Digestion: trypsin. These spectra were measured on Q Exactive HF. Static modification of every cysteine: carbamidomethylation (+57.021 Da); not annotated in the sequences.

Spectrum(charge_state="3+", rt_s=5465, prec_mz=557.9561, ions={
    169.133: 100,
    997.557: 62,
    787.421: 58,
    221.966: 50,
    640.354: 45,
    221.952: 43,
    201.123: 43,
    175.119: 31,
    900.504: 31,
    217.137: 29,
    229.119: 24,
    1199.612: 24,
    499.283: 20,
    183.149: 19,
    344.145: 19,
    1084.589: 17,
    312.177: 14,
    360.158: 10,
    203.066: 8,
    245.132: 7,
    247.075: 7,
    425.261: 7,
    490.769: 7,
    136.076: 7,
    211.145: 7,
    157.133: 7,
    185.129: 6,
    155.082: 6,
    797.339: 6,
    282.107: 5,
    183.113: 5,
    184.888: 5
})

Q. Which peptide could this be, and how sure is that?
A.
  LMDLDSPLFNTLHR	99%

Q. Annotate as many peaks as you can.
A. 175.119 y1 +R | 312.177 y2 +H | 425.261 y3 +L | 640.354 y5 +NT | 787.421 y6 +F | 900.504 y7 +L | 997.557 y8 +P | 499.283 y8^2 | 1084.589 y9 +S | 1199.612 y10 +D | 245.132 b2 +LM | 360.158 b3 +D | 490.769 y8-NH3^2 | 217.137 a2 | 183.149 internal-PL-CO | 201.123 internal-DL-CO | 203.066 internal-DS | 211.145 internal-PL | 229.119 internal-DL | 247.075 internal-MD | 344.145 internal-DLD